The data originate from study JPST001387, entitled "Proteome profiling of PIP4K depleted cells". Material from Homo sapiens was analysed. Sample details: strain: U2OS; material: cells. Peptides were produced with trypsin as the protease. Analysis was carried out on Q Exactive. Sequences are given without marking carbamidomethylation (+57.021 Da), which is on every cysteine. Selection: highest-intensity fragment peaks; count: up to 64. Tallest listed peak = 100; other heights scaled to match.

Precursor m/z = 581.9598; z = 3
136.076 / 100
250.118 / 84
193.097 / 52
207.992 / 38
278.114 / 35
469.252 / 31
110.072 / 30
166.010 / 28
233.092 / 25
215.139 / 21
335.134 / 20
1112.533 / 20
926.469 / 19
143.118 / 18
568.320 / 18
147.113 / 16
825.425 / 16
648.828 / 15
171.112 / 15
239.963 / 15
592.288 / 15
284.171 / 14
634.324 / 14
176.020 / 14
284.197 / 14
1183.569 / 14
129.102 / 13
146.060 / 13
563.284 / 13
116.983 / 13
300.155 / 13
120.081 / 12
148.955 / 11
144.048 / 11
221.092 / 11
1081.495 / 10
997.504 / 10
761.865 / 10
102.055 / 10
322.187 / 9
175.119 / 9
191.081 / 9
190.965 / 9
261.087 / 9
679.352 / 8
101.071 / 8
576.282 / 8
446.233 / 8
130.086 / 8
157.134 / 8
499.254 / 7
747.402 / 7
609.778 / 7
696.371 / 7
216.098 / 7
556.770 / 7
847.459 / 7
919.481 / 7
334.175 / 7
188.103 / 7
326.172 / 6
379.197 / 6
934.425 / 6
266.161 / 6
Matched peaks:
y1 +K: 147.113
y2 +H: 284.171
y4 +GQ: 469.252
y5 +V: 568.320
y7 +EQ: 825.425
y8 +T: 926.469
y9 +A: 997.504
y9^2+: 499.254
y10 +D: 1112.533
y10^2+: 556.770
y11 +A: 1183.569
y11^2+: 592.288
y12^2+ +L: 648.828
b2 +NY: 278.114
b3 +G: 335.134
y1-H2O: 129.102
y1-NH3: 130.086
y2-H2O: 266.161
y6-NH3: 679.352
b2-NH3: 261.087
a2: 250.118
precursor-NH3^3+: 576.282
internal GI-CO: 143.118
internal GI: 171.112
internal YG-CO: 193.097
internal YG: 221.092
internal GIL: 284.197
internal LAD: 300.155
internal YGI: 334.175
immonium Q: 101.071
immonium E: 102.055
immonium H: 110.072
immonium Y: 136.076
Top hit: NYGILADATEQVGQHK
Confidence: 99%
Could also be: none
Calculated monoisotopic mass: 1742.8588 Da; Precursor error: -0.7 ppm; Explained intensity: 65%; Bonds covered: 12 of 15; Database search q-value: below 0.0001